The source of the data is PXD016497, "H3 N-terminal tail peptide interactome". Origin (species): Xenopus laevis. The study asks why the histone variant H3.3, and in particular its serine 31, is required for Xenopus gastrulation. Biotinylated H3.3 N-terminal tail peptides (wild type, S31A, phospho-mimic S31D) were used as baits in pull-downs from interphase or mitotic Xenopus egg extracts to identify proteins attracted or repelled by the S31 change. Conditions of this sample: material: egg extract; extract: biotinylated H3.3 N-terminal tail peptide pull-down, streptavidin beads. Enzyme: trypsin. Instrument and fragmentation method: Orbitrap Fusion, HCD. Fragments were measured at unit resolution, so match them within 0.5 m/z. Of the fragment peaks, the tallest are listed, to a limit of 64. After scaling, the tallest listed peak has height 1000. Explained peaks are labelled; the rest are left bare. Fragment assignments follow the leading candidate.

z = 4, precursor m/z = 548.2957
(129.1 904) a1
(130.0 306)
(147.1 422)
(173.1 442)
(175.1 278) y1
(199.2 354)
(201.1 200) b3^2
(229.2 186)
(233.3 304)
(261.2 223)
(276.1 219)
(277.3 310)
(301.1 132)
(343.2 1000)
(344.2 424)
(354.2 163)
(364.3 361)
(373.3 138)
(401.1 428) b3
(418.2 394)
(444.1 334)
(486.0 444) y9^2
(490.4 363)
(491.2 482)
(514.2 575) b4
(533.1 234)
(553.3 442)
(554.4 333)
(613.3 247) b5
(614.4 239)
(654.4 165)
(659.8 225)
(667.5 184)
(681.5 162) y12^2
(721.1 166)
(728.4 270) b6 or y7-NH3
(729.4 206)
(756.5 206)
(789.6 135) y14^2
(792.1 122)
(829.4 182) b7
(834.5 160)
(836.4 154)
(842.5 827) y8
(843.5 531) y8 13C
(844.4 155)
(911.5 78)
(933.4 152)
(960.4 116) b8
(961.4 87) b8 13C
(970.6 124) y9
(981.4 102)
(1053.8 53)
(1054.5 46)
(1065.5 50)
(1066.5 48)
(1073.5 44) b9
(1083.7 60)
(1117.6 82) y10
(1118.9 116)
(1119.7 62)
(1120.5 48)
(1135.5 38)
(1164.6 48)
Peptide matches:
#1 REDIVDTMIFKPSDVAVVR	almost certain
Formula: C96H160N26O30S
Monoisotopic mass: 2189.1514 Da
Error: +1.0 ppm
Share of listed intensity explained: 35%
Backbone bonds with an ion: 9 of 18
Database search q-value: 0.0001
Residues whose order the peaks leave open: R1-D3, D6-T7, P12-V18